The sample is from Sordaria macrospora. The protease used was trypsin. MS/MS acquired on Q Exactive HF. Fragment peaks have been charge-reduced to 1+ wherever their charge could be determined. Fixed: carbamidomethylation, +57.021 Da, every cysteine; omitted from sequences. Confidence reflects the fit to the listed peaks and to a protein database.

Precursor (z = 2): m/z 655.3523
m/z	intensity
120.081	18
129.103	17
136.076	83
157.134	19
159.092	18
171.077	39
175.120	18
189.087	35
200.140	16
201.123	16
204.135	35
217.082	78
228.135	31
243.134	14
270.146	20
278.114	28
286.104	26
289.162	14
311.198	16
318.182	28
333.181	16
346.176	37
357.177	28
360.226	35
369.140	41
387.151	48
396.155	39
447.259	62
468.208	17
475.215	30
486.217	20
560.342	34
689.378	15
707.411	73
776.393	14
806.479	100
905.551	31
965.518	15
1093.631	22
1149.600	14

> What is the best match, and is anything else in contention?
TDSTVVFISGVGK
Est. probability: 99%

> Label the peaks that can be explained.
120.08 (immonium F); 129.10 (y1-H2O); 189.09 (a2); 201.12 (internal-TV); 204.14 (y2); 217.08 (b2); 286.10 (b3-H2O); 360.23 (y4); 387.15 (b4-H2O); 447.26 (y5); 486.22 (b5-H2O); 560.34 (y6); 707.41 (y7); 806.48 (y8); 905.55 (y9); 1093.63 (y11)